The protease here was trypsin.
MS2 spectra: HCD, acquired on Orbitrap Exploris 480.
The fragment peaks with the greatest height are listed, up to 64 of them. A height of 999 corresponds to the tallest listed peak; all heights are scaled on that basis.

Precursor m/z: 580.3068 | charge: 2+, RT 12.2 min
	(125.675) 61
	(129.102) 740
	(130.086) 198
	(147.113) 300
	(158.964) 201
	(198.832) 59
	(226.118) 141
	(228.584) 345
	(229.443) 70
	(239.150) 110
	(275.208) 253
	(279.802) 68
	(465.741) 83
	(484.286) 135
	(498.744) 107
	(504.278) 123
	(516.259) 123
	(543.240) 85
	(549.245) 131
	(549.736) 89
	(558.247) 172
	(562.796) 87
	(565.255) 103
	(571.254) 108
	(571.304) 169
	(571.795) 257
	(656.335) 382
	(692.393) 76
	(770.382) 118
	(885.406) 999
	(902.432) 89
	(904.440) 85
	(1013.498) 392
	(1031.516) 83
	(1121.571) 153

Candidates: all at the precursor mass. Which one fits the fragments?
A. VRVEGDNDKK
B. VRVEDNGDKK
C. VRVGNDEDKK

VRVEGDNDKK (A).

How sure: firm
Matched peaks: [(129.10, "y1-H2O"), (130.09, "y1-NH3"), (147.11, "y1"), (239.15, "b2-NH3"), (275.21, "y2"), (484.29, "b4"), (498.74, "b9-NH3++"), (504.28, "y4"), (571.30, "parent-H2O++"), (571.80, "parent-NH3++"), (656.34, "b6"), (770.38, "b7"), (885.41, "b8"), (904.44, "y8"), (1013.50, "b9")]